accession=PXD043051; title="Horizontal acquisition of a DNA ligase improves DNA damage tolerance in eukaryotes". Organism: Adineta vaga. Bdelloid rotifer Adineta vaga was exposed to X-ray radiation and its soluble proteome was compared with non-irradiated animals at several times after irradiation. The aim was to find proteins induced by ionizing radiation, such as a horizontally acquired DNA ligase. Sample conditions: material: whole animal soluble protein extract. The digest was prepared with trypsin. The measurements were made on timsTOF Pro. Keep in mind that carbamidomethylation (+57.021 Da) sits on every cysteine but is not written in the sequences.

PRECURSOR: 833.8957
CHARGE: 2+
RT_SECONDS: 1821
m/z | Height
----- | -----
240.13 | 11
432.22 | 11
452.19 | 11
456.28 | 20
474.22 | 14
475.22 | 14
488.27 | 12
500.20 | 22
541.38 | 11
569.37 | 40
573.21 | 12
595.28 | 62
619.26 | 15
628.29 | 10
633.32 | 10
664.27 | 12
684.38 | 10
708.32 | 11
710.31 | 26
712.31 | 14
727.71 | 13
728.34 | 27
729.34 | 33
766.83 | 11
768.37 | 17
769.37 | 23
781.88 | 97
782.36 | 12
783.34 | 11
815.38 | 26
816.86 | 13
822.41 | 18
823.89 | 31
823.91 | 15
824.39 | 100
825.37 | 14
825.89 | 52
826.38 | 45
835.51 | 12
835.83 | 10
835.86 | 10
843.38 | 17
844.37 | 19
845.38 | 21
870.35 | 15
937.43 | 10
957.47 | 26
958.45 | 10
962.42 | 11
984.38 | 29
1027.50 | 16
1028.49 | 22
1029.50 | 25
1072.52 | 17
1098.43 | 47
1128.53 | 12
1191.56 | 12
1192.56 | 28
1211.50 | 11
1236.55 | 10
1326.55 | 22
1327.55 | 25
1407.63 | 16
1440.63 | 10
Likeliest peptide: KVLDINNCDYEQR
Conf.: confident
Chemical formula: C69H111N21O25S
Precursor error: -0.7 ppm
Matched intensity: 26%
Bonds covered: 8 of 12
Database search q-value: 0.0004
Measured neutral mass: 1665.777 Da
What each peak is: y3 432.22 | b4 456.28 | b5 569.37 | y4 595.28 | y5 710.31 | y6 870.35 | b8 957.47 | y7 984.38 | b9 1072.52 | y8 1098.43 | y9 1211.50 | y10 1326.55 | y10 13C 1327.55